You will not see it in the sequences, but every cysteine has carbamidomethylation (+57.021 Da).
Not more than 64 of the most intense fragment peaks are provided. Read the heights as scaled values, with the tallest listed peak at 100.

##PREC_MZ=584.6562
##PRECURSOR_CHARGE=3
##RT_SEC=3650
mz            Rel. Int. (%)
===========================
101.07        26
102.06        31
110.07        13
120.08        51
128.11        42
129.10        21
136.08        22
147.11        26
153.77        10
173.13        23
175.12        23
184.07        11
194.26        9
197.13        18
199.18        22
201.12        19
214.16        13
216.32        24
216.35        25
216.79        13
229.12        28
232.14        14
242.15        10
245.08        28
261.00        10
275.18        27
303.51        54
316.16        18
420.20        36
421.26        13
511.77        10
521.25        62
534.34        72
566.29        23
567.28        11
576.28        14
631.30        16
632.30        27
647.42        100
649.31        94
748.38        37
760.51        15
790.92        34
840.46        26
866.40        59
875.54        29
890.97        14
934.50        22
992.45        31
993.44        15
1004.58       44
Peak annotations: imm Q 101.07, imm E 102.06, imm H 110.07, y(1) 175.12, int. LD-28 201.12, int. LD 229.12, y(2) 232.14, int. DE 245.08, y(6)-18^2+ 316.16, y(4) 420.20, b(4) 421.26, y(5) 521.25, b(5) 534.34, y(6)-18 631.30, b(6) 647.42, y(6) 649.31, y(7) 748.38, b(7) 760.51, b(8) 875.54, y(9) 992.45, b(9) 1004.58
Suggested sequence: HGLLLILDEVQTGMGR (prob. 0.99)
Modifications: none
Formula: C76H130N22O23S
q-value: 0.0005
Precursor neutral mass: 1750.947 Da

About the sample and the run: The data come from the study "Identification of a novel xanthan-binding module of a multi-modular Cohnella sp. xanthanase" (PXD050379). Sample from Cohnella sp. Conditions of this sample: strain: 56 VKM B-36720; genome: JAZDQE000000000; material: culture supernatant (secretome); extract: in-gel tryptic digest. Proteolysis: trypsin. Data were collected with HCD fragmentation on Q Exactive HF.